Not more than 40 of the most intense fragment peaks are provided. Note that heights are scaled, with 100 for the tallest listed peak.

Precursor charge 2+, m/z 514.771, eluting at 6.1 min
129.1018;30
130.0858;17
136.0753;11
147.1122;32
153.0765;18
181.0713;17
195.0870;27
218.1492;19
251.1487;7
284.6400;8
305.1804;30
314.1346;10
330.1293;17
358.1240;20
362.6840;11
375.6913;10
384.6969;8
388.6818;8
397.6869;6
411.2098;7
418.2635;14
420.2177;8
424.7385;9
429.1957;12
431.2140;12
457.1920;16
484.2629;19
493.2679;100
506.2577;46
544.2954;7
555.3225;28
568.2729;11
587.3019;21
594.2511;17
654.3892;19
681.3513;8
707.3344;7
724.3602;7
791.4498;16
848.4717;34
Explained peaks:
| m/z | ion |
|---|---|
| 147.1122 | y1 +K |
| 218.1492 | y2 +A |
| 305.1804 | y3 +S |
| 418.2635 | y4 +L |
| 555.3225 | y5 +H |
| 654.3892 | y6 +V |
| 791.4498 | y7 +H |
| 848.4717 | y8 +G |
| 424.7385 | y8++ |
| 181.0713 | b1 +(carb)-H |
| 724.3602 | b6 |
| 362.6840 | b6++ |
| 129.1018 | y1-H2O |
| 130.0858 | y1-NH3 |
| 153.0765 | a1 |
| 506.2577 | precursor-NH3++ |
| 195.0870 | int. GH |
| 251.1487 | int. HL |
| 431.2140 | int. GHVH |
Leading candidate: (carb)-HGHVHLSAK [confident, 99%]
PTMs: carbamylation on the N-terminus; Formula: C44H69N17O12; Cleavages seen: 8 of 8; Source protein: Nuclear pore membrane glycoprotein 210 (NUP210, Q8TEM1); Organism: Homo sapiens; Precursor neutral mass: 1027.527 Da; Stretches of unproven order: none

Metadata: The sample was prepared from Homo sapiens. Conditions of this sample: run type: fraction series; strain: HEK293; material: cells; dose: 1 mg peptide; fraction: 06. The digest was prepared with trypsin. Fragmented using HCD.